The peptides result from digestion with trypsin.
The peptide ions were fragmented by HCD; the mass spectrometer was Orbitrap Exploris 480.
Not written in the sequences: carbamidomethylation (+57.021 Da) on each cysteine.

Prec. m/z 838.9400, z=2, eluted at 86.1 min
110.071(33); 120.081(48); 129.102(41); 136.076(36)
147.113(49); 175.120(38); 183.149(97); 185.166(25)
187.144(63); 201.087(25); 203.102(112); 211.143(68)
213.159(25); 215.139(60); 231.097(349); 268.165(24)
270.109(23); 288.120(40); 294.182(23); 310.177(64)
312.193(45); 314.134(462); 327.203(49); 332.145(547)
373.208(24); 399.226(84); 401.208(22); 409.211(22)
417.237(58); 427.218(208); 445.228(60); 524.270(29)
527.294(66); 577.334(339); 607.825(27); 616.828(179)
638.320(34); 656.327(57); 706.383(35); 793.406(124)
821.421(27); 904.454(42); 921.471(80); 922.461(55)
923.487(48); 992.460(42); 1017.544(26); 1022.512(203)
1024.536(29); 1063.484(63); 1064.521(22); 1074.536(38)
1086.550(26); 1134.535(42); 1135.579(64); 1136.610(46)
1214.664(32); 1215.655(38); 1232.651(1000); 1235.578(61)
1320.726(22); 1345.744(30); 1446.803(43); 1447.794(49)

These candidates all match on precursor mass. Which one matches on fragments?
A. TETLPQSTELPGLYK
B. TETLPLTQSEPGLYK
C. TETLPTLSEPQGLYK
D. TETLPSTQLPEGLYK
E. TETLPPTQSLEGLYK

B = TETLPLTQSEPGLYK. Count of matched b and y ions: 11 for A, 15 for B, 11 for C, 11 for D and 10 for E.

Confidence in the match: confident, 99%
Peak assignments: 1232.651 y11, 332.145 b3, 314.134 b3-H2O, 231.097 b2, 577.334 y5, 427.218 b4-H2O, 1022.512 y9, 616.828 y11++, 793.406 y7, 203.102 a2, 183.149 internal-LP-CO, 921.471 y8, 211.143 internal-LP, 1135.579 y10, 310.177 y2, 187.144 internal-TL-CO, 215.139 internal-TL, 445.228 b4, 417.237 a4, 656.327 internal-PLTQSE, 147.113 y1, 1447.794 y13 isotope, 312.193 internal-TLP, 1446.803 y13, 904.454 y8-NH3, 129.102 y1-H2O, 136.076 imm. Y, 706.383 y6, 1345.744 y12, 524.270 b5-H2O, 607.825 y11-H2O++, 268.165 internal-PGL, 294.182 internal-TLP-H2O